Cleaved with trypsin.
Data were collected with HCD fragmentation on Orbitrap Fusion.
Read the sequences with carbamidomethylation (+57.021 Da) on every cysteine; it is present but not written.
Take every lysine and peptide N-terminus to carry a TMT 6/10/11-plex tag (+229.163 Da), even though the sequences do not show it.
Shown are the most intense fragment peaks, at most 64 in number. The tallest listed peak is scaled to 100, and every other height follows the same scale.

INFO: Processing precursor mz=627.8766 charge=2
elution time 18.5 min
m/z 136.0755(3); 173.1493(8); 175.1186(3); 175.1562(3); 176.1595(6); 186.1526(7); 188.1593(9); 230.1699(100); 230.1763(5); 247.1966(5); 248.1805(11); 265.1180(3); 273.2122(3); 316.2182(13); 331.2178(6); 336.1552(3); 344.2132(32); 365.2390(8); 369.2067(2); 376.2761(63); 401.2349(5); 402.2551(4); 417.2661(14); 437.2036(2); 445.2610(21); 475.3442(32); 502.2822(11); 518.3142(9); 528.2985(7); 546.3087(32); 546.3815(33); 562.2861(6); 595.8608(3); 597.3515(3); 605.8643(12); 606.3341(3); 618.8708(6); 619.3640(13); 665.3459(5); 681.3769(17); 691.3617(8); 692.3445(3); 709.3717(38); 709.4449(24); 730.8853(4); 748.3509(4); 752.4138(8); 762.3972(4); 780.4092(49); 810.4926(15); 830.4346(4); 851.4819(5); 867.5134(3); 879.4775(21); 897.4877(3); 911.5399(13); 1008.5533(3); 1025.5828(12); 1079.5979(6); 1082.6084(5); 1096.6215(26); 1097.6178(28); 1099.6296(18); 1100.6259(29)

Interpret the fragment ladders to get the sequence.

Given a precursor m/z of 627.8766 and a charge of 2+, the neutral mass equals 1253.739 Da.

Beginning at water plus a proton (19.018), read the y ions from the C-terminus:
y1 376.2761: +357.2583 = K(+229.16)
y2 475.3442: +99.0681 = V
y3 546.3815: +71.0373 = A
y4 709.4449: +163.0634 = Y
y5 810.4926: +101.0477 = T
y6 911.5399: +101.0473 = T
Gap between the last y ion and the whole peptide (MH+): 343.21 = N with the terminal +229.16

b-ion ladder, read starting at the N-terminus, from a single proton (1.007):
b1 344.2132: +343.2059 = N with the terminal +229.16
b2 445.2610: +101.0478 = T
b3 546.3087: +101.0477 = T
b4 709.3717: +163.0630 = Y
b5 780.4092: +71.0375 = A
b6 879.4775: +99.0683 = V
Last b ion to MH+ minus water: 357.26 = K(+229.16)

matched_peptide = NTTYAVK; calculated_mass = 1253.739 Da.

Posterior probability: 0.99
Peak annotations: y1 376.2761; y2 475.3442; y3 546.3815; y4 709.4449; y5 810.4926; y6 911.5399; b1 344.2132; b2 445.2610; b3 546.3087; b4 709.3717; b5 780.4092; b6 879.4775; b3-H2O 528.2985; b4-H2O 691.3617; b4-NH3 692.3445; b5-H2O 762.3972; a1 316.2182; a2 417.2661; a3 518.3142; a4 681.3769; a5 752.4138; a6 851.4819; precursor-H2O^2+ 618.8708; precursor-NH3^2+ 619.3640; internal TY 265.1180; internal TYA 336.1552; internal TTYA 437.2036; imm. Y 136.0755; cleaved tag 230.1699